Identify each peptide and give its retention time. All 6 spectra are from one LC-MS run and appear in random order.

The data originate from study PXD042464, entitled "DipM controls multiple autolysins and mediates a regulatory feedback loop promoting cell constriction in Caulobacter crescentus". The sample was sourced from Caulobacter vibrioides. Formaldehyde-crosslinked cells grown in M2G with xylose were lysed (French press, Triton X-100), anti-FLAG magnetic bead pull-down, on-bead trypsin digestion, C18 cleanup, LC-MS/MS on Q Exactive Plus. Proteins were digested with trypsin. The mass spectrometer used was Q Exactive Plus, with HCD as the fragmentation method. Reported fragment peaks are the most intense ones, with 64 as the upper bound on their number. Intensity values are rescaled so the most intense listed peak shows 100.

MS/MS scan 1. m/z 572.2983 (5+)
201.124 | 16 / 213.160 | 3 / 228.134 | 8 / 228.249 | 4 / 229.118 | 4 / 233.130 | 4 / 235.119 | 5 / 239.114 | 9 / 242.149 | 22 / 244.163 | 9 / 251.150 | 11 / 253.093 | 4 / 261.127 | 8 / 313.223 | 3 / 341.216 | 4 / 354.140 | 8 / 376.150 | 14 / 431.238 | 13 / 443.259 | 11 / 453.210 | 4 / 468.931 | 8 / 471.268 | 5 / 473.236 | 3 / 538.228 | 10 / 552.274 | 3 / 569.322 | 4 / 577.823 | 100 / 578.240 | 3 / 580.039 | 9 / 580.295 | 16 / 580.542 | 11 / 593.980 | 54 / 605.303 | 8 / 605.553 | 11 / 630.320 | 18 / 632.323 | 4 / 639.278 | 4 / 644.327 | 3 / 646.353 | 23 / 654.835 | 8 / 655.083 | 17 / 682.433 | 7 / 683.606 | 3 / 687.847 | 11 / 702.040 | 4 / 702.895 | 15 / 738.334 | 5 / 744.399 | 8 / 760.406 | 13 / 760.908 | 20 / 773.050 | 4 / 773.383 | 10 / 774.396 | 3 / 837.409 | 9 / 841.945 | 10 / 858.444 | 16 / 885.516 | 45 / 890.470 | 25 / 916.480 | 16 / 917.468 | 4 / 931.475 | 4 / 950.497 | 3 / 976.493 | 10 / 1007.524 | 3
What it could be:
#1 AGLVVTHDIGDPYDIHPANKQEVGRR - very high
Interpreted peaks:
201.124 int(VT)
213.160 int(LV)
229.118 int(DI)
235.119 int(HP)
239.114 int(TH)
242.149 b3
244.163 y4^2
251.150 int(IH)
253.093 int(HD)
313.223 a4
341.216 b4
354.140 int(THD)
376.150 int(DPY)
431.238 y11^3
453.210 int(VTHD)
468.931 y12^3
577.823 y10^2
593.980 y15^3
632.323 y16^3
646.353 y11^2
702.895 y12^2
744.399 y6
760.406 y13^2
760.908 y13^2 iso1
773.050 y20^3
773.383 y20^3 iso1
841.945 y14^2
890.470 y15^2
976.493 y17^2
RT (min): 28.4

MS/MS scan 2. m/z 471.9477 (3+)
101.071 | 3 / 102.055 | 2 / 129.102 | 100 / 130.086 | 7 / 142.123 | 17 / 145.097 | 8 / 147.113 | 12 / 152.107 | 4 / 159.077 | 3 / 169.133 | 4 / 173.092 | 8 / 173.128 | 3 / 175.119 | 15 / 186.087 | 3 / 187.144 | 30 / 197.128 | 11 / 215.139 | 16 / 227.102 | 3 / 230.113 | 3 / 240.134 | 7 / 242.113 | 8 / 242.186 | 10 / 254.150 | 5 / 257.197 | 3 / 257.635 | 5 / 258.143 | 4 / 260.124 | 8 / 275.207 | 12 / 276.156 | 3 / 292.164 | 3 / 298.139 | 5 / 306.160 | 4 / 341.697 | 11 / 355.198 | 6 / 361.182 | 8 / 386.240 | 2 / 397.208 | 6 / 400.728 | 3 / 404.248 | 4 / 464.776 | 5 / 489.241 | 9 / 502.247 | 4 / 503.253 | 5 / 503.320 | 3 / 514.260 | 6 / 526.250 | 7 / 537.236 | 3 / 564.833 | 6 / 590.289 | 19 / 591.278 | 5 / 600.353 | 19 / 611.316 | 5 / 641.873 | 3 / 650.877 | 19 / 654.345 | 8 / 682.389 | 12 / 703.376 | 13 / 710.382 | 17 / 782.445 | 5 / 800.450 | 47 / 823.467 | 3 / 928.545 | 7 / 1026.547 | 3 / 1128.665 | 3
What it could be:
#1 ITASLKPAEVEKK - very high
Interpreted peaks:
102.055 imm. E
129.102 y1-18
130.086 y1-17
147.113 y1
187.144 a2
197.128 b2-18
215.139 b2
242.113 int(TAS-18)
257.197 y2-18
260.124 int(TAS)
275.207 y2
298.139 int(PAE)
355.198 b4-18
386.240 y3-18
397.208 int(PAEV)
400.728 y7^2
404.248 y3
464.776 y8^2
503.320 y4
526.250 int(PAEVE)
564.833 y10^2
600.353 y11^2
641.873 y12-18^2
650.877 y12^2
654.345 int(PAEVEK)
782.445 y7-18
800.450 y7
928.545 y8
1128.665 y10
Likely co-fragmented peptide: LERDPVITQADR (3+, m/z 471.59): y1 175.119, y3 361.182, y4 489.241, b4 514.260, y5 590.289, b5 611.316, y6 703.376, b6 710.382, b7 823.467
RT (min): 15.7

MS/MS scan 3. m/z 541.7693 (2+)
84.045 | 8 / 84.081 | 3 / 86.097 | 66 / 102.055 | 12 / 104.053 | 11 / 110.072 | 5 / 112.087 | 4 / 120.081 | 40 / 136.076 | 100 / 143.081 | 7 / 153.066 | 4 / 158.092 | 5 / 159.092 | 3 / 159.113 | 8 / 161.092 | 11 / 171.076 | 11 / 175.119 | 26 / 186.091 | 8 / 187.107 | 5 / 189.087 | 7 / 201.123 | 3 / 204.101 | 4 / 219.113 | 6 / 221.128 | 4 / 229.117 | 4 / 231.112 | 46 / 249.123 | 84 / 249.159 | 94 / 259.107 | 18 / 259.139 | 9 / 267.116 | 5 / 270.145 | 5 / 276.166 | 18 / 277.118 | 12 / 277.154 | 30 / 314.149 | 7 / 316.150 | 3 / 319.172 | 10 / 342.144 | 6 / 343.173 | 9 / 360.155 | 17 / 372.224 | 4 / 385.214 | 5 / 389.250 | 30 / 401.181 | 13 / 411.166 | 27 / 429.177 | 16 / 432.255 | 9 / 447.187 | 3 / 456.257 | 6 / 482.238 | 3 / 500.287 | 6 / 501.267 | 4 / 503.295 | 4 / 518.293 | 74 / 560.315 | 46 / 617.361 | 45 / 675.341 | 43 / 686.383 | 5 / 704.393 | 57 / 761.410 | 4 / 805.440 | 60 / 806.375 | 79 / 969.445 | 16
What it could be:
#1 LYMDGALGSR - very high
Interpreted peaks:
86.097 imm. L/I
104.053 imm. M
112.087 imm. R-17
136.076 imm. Y
158.092 y1-17
175.119 y1
249.159 a2
277.154 b2
319.172 y3
432.255 y4
503.295 y5
560.315 y6
675.341 y7
806.375 y8
969.445 y9
Likely co-fragmented peptide: EFTSVELTR (2+, m/z 541.28): y2 276.166, b2 277.118, y3 389.250, y4 518.293, y5 617.361, y6 704.393, y7 805.440
RT (min): 29.6

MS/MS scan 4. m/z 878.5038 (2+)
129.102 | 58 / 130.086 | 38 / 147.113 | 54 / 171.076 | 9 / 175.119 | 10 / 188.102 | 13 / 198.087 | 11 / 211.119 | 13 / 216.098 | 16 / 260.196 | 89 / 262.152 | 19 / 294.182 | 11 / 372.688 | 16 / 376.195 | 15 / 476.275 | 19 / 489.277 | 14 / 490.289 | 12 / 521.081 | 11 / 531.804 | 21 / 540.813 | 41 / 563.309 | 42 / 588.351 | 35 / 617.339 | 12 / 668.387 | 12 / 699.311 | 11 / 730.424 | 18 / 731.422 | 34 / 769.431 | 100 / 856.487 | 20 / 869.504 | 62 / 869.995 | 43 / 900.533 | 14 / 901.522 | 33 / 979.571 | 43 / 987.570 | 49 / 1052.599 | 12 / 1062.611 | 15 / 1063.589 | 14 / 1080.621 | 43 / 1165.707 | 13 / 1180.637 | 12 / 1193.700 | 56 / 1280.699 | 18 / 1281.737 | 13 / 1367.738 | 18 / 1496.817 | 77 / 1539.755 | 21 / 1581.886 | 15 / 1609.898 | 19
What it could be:
#1 ARLNGGVTPLTLSSELK - very high
Interpreted peaks:
129.102 y1-18
130.086 y1-17
147.113 y1
211.119 b2-17
260.196 y2
476.275 y4
490.289 b10^2
531.804 b11-18^2
540.813 b11^2
563.309 y5
588.351 b12-18^2
668.387 b7
769.431 b8
869.504 prec-18^2
869.995 prec-17^2
979.571 b10
987.570 y9
1062.611 b11-18
1063.589 b11-17
1080.621 b11
1165.707 a12
1193.700 b12
1496.817 b15
1609.898 b16
Likely co-fragmented peptide: NTDGSTDYGILQINSR (2+, m/z 877.42): y1 175.119, b2 216.098, y2 262.152, y3 376.195, y4 489.277, y5 617.339, y6 730.424, y8 900.533
RT (min): 42.9

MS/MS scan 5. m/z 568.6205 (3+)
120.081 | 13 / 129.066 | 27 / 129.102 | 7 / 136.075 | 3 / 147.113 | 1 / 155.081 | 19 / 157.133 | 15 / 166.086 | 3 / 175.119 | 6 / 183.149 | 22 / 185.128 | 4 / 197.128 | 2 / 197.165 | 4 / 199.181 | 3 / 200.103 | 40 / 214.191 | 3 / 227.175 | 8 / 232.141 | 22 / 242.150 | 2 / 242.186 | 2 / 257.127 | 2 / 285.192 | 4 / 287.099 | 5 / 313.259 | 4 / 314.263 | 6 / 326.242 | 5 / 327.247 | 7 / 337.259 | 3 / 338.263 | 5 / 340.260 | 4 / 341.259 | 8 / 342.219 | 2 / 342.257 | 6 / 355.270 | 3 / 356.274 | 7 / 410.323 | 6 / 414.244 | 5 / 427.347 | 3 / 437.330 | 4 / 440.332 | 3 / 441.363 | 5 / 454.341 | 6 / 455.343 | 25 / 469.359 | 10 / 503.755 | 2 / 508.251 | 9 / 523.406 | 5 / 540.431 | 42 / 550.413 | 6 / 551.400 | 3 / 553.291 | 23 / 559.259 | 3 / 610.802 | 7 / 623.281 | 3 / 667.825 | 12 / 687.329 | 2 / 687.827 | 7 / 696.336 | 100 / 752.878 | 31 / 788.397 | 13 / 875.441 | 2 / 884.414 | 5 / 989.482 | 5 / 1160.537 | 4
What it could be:
#1 GAALGNDVNLRDFEGR - very high
Interpreted peaks:
120.081 imm. F
129.066 b2
157.133 int(AL-28)
175.119 y1
185.128 int(AL)
200.103 b3
232.141 y2
242.150 int(ALG)
287.099 int(GND)
503.755 y8^2
508.251 y4
553.291 y9^2
610.802 y10^2
623.281 y5
667.825 y11^2
687.329 y12-18^2
687.827 y12-17^2
696.336 y12^2
752.878 y13^2
788.397 y14^2
875.441 y7-17
989.482 y8-17
RT (min): 36.2

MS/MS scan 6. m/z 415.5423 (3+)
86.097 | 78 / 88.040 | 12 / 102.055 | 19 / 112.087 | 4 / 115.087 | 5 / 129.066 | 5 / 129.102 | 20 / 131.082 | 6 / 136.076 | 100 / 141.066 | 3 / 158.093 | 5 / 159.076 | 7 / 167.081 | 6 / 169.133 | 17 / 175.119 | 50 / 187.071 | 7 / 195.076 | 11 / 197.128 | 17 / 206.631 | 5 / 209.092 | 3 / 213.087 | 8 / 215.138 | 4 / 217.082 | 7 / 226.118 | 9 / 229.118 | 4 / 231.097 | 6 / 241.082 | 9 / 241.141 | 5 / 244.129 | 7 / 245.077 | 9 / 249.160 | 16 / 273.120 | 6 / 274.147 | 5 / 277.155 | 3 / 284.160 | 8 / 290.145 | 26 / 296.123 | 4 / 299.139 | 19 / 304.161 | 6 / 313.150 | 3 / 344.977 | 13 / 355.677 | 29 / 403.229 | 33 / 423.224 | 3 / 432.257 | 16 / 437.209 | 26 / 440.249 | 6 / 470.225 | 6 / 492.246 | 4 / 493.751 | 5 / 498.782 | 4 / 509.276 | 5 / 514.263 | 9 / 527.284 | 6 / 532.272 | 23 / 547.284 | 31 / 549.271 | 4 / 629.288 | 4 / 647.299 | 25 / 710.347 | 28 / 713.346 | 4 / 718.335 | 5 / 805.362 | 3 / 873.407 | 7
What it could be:
#1 DKPVSADELDR - very high
Interpreted peaks:
86.097 imm. L/I
88.040 a1
102.055 imm. E
112.087 imm. R-17
158.093 y1-17
175.119 y1
226.118 b2-18
244.129 b2
273.120 y2-17
284.160 int(PVS)
290.145 y2
403.229 y3
423.224 b4-17
440.249 b4
470.225 int(PVSAD)
492.246 y9-18^2
509.276 b5-18
514.263 y4-18
527.284 b5
532.272 y4
629.288 y5-18
647.299 y5
713.346 b7
718.335 y6
805.362 y7
Likely co-fragmented peptide: EELYYDKER (3+, m/z 415.53): y2 304.161, y3 432.257, y4 547.284, y5 710.347, y6 873.407
RT (min): 15.2